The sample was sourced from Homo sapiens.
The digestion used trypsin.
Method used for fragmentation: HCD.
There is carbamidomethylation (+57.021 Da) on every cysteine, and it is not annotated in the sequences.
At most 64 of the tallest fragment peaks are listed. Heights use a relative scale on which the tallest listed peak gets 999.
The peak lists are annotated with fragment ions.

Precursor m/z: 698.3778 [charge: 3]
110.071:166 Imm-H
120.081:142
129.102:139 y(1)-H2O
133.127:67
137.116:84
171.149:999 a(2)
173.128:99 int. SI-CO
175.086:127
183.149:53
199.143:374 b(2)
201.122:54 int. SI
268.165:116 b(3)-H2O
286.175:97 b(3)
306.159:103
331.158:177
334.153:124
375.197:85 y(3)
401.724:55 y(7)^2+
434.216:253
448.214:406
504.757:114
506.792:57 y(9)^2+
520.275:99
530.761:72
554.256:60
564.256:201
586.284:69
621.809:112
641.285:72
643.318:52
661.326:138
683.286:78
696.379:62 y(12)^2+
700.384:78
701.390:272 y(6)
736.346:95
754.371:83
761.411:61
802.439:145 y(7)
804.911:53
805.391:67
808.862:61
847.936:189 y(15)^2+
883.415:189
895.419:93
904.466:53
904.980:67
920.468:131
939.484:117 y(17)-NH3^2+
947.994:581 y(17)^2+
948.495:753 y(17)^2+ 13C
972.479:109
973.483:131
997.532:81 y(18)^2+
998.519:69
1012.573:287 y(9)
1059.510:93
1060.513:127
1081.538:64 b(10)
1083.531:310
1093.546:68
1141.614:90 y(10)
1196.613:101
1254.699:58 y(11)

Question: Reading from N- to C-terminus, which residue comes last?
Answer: K, lysine.

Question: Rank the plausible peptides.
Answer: VVSISSEHLEPITPTKNNK (secure)

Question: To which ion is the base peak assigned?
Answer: m/z 171.149 is labelled a(2), which refers to the first 2 residues (VV), charge 1+, minus CO.

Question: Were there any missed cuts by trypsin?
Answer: 1 altogether: after K16.

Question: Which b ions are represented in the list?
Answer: b2, b3 and b10.